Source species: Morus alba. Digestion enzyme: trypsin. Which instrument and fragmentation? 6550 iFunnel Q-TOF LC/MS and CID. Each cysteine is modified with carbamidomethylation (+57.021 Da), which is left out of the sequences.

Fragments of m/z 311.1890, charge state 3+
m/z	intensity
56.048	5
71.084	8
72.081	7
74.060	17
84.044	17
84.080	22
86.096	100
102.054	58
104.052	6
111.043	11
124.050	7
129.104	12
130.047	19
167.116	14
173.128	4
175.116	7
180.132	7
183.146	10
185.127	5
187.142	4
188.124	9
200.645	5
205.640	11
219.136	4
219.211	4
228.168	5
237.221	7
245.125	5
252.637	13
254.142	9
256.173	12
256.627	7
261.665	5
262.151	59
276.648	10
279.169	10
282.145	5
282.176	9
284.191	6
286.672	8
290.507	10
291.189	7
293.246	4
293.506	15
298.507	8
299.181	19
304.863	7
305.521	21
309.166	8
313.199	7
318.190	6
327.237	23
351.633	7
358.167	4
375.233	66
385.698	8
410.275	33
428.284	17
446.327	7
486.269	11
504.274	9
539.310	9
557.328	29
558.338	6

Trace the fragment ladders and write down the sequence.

The uncharged mass of the precursor at m/z 311.1890 (3+) is 930.545 Da.

Beginning at water plus a proton (19.018), read the y ions from the C-terminus:
y1 175.116: +156.098 = R
y2 262.151: +87.035 = S
y3 375.233: +113.082 = L/I
y4 504.274: +129.041 = E
The whole peptide (MH+) lies 427.28 above the last y ion, matching a gap of unknown composition

Series: b; read from: N-terminus; start: a proton (1.007):
b2 228.168: +227.161 = maybe K + V; order not shown
b3 327.237: +99.069 = V
b4 428.284: +101.047 = T
b5 557.328: +129.044 = E
Interval from the last b ion to the full peptide (MH+ less H2O): 356.21 = a gap of unknown composition

So far the sequence reads <227.161>VTELSR, with masses in place of the unread parts. L stands for leucine or isoleucine, which have the same mass.

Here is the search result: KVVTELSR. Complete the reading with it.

KV weighs 227.163, for the gap of 227.161.
Its calculated mass is 930.550 Da, and the precursor gives 930.545.

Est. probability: 90%
Peak labels: Imm-L/I = 86.096, y_3 = 375.233, y_2 = 262.151, Imm-E = 102.054, b_4-H2O = 410.275, b_5 = 557.328, b_3 = 327.237, Imm-K-NH3 = 84.080, Imm-E-H2O = 84.044, b_4 = 428.284, Imm-T = 74.060, y_4++ = 252.637, b_4-H2O++ = 205.640, y_4-H2O = 486.269, b_5++ = 279.169, y_3++ = 188.124, y_4 = 504.274, b_5-H2O = 539.310, y_1 = 175.116, Imm-V = 72.081, b_2 = 228.168, y_2-NH3 = 245.125